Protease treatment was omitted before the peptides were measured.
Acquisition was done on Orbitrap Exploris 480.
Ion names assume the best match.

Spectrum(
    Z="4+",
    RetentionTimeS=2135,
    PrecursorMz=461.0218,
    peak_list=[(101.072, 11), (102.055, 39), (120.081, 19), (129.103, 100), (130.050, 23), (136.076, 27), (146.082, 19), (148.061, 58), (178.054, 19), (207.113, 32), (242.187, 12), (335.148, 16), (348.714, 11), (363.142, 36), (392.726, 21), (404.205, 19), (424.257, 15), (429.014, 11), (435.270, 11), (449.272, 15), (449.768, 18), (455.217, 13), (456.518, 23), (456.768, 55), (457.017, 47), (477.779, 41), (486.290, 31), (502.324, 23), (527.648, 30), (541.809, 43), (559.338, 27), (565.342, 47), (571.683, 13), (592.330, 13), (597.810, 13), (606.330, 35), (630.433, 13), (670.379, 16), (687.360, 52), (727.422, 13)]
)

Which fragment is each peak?
y1 (148.06); precursor-NH3++++ (456.77); precursor-NH3++++ isotope (457.02); b14+++ (565.34); b9++ (541.81); b8++ (477.78); imm. E (102.06); b10++ (606.33); b13+++ (527.65); y4 (502.32); precursor-H2O++++ (456.52); y1-H2O (130.05); b6++ (392.73); b11++ (670.38); b7++ (449.27); KL internal (242.19); imm. Q (101.07)

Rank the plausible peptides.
{"RRQLETLGQEKLKLE": "99%"}